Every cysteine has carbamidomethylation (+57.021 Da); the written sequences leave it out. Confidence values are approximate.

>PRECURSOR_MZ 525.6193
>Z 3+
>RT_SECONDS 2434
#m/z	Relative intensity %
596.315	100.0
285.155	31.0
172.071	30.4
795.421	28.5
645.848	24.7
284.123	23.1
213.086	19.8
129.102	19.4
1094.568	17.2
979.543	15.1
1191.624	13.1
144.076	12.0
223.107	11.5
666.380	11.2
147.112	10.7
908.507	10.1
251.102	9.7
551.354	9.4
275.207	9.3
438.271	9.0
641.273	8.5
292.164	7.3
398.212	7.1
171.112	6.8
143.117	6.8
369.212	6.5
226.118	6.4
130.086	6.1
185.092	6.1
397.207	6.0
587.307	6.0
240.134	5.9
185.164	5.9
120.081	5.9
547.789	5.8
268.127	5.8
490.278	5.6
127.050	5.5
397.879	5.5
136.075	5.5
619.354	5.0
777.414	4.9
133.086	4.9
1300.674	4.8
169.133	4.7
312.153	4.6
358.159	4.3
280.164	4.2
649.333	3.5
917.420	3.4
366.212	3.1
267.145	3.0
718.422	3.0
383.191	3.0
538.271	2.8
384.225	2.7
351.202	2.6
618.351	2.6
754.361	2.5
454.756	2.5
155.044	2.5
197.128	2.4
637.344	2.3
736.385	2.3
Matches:
- NGIVPDAIEDIYKK - 0.99
Modified residues: none
Calculated monoisotopic mass: 1573.8352 Da
Share of listed intensity explained: 67%
Bond coverage: 12 of 13
Species: Nezara viridula
Observed mass: 1573.836 Da
Residues the ladder does not order: N1-G2
Peak labels: 285.155 b(3), 172.071 b(2), 795.421 y(6), 645.848 y(11)^2+, 284.123 internal PDA, 213.086 internal PD, 129.102 y(1)-H2O, 1094.568 y(9), 979.543 y(8), 1191.624 y(10), 144.076 a(2), 666.380 y(5), 147.112 y(1), 908.507 y(7), 551.354 y(4), 275.207 y(2), 438.271 y(3), 641.273 internal PDAIED, 292.164 internal YK, 398.212 y(6)^2+, 171.112 internal GI, 143.117 internal GI-CO, 130.086 y(1)-NH3, 185.092 internal PD-CO, 397.207 internal PDAI, 587.307 y(10)-H2O^2+, 547.789 y(9)^2+, 268.127 b(3)-NH3, 490.278 y(8)^2+, 136.075 Imm-Y, 777.414 y(6)-H2O, 169.133 internal VP-CO, 312.153 internal VPD, 358.159 internal IED, 649.333 b(7)-H2O, 366.212 b(4)-H2O, 267.145 b(3)-H2O, 383.191 internal VPDA, 384.225 b(4), 454.756 y(7)^2+, 155.044 b(2)-NH3, 197.128 internal VP

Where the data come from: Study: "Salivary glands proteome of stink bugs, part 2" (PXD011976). Organism of origin: Nezara viridula. Conditions of this sample: material: salivary glands; sex and stage: mature female; extract: soluble protein extract, trypsin digest. Protease used: trypsin. The instrument was Q Exactive Plus.